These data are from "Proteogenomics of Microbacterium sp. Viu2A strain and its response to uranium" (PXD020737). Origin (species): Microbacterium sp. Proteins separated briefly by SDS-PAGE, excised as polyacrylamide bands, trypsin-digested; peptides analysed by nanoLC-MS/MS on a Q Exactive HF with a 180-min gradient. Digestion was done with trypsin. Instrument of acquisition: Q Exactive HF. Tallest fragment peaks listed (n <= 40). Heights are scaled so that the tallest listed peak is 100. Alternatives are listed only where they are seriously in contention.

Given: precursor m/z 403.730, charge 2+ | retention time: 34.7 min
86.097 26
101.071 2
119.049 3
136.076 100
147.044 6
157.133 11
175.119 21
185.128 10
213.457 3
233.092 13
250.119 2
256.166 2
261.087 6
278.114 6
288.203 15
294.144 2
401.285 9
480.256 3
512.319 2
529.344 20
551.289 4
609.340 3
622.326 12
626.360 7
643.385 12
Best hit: LAAAGFTR (99%)
Mods: none
Elemental formula: C36H59N11O10
Calculated mass: 805.4446 Da
Intensity explained: 29%
Bond coverage: 4 of 7
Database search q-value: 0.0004
Precursor neutral mass: 805.445 Da
Peak identities: 175.12 = y1; 480.26 = y4; 551.29 = y5; 622.33 = y6; 185.13 = b2; 256.17 = b3; 157.13 = a2; 86.10 = imm L/I